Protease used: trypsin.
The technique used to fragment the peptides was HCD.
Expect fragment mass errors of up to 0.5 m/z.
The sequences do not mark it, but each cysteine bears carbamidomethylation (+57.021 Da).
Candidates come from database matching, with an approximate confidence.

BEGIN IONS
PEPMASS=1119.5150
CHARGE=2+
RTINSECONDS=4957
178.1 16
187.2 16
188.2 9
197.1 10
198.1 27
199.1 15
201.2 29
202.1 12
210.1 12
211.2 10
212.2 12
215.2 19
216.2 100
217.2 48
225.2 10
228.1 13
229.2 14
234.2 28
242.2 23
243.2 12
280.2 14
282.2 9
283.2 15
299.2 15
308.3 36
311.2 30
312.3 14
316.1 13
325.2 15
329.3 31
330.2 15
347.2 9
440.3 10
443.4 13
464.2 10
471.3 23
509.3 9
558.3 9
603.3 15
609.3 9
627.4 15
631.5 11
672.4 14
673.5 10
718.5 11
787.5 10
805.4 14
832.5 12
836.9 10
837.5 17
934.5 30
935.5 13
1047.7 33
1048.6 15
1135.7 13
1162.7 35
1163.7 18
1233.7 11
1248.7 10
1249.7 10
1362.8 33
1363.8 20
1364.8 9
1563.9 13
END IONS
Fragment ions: y2 +QS = 234.2, y3 +L = 347.2, b3 +NSP = 299.2, b5 +PL = 509.3, b6 +Y = 672.4, b7 +C = 832.5, b11 = 1248.7, y7-NH3 = 787.5, b3-NH3 = 282.2, y2-H2O or y4-NH3 2+ = 216.2
ID: NSPPLYCSSEIDAEINTLQS
Confidence: 0.99
Chemical formula: C94H148N24O37S; Matched intensity: 19%; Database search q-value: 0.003; Precursor neutral mass: 2237.015 Da; Termini: one end was not made by the enzyme; Order not fixed by the main ion series: N1-P3, P4-L5, S8-I11, D12-T17, Q19-S20